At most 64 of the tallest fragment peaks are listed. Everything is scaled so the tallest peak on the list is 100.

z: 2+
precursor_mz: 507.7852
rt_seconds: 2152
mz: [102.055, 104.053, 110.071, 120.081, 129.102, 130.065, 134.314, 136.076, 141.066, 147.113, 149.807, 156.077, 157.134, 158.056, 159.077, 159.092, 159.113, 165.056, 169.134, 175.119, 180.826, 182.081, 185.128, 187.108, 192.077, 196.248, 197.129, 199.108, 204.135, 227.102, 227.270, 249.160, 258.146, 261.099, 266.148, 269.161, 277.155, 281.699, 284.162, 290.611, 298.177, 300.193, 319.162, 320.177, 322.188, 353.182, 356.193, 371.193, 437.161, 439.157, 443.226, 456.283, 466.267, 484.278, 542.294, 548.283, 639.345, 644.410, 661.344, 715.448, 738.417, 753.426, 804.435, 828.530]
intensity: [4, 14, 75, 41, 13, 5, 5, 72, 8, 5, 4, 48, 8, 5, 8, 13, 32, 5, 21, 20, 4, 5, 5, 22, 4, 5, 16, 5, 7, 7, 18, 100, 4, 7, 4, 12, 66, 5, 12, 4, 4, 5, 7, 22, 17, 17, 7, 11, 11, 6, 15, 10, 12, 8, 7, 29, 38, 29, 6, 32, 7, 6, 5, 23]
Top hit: LYVPVSSLH
Confidence: 99%
PTMs: none; Theoretical neutral mass: 1013.5546 Da; Precursor error: +1.2 ppm; Intensity explained: 57%; Observed mass: 1013.556 Da; Termini: one end was not made by the enzyme; Order not fixed by the main ion series: L1-Y2
Explained peaks: 156.077 y1+; 269.161 y2+; 356.193 y3+; 443.226 y4+; 542.294 y5+; 639.345 y6+; 320.177 y6++; 738.417 y7+; 277.155 b2+; 249.160 a2+; 159.113 int VS-CO; 169.134 int VP-CO; 187.108 int VS; 197.129 int VP; 266.148 int PVS-H2O; 284.162 int PVS; 371.193 int PVSS; 484.278 int PVSSL; 110.071 imm. H; 136.076 imm. Y

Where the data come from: The peptides come from proteins digested with trypsin. Acquired with HCD fragmentation.